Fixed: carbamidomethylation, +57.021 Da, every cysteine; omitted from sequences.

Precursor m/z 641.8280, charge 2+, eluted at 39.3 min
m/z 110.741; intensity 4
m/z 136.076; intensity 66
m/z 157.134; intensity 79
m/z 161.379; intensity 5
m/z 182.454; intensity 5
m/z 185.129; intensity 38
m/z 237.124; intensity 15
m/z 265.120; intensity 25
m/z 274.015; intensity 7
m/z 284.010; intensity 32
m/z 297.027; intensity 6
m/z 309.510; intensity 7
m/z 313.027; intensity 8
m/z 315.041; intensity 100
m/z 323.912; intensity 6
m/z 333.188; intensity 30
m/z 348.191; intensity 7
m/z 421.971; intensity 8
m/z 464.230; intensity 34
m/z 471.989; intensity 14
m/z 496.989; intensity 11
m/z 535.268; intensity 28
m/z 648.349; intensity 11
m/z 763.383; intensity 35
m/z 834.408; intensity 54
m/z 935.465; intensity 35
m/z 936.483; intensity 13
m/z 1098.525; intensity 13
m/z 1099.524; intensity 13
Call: AIYTADLAMGTR (prob. 0.99)
PTMs: none | Elemental formula: C55H91N15O18S | Monoisotopic mass: 1281.6387 Da | Precursor error: +2.1 ppm | Backbone bonds with an ion: 8 of 11 | Species: Homo sapiens | Precursor neutral mass: 1281.641 Da
Annotated peaks: y3 = 333.188; y4 = 464.230; y5 = 535.268; y6 = 648.349; y7 = 763.383; y8 = 834.408; y9 = 935.465; y10 = 1098.525; b2 = 185.129; b3 = 348.191; a2 = 157.134; YT-CO internal = 237.124; YT internal = 265.120; imm(Y) = 136.076; y10 isotope = 1099.524

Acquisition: The sample was prepared from Homo sapiens. Fragmentation mode: HCD.